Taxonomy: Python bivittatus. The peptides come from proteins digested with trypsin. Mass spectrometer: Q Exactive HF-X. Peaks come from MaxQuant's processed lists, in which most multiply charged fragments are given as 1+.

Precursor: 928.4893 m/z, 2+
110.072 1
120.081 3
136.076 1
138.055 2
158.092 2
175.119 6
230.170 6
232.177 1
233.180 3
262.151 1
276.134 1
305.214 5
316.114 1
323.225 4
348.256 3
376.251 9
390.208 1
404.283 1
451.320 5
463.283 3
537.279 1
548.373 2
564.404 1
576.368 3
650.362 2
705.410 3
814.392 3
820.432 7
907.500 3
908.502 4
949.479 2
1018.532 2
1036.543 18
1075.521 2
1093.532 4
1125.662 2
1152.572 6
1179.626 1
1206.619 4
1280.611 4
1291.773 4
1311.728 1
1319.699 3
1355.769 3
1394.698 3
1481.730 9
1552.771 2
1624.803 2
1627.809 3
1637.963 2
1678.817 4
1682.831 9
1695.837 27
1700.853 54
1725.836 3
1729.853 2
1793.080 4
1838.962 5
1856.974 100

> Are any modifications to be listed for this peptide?
Yes, this peptide has a TMTpro tag on the N-terminus.

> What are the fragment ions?
120.081  imm(F)
158.092  y1-NH3
175.119  y1
262.151  y2
305.214  cleaved tag
348.256  a1
376.251  b1
390.208  y3
463.283  b2
537.279  y4
548.373  a3
576.368  b3
650.362  y5
705.410  b4
820.432  b5
907.500  y8
949.479  b6
1018.532  y9-H2O
1036.543  y9
1075.521  b8-H2O
1093.532  b8
1206.619  b9
1280.611  y11
1319.699  b10

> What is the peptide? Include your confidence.
* (+304.21)-ASLEDESGLLFQSR 99%

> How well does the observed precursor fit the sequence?
Error -0.4 ppm vs. calculated m/z 928.4897.

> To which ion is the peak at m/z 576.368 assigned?
m/z 576.368, ion b3, the first 3 residues (ASL), charge 1+.

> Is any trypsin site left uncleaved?
Zero missed sites.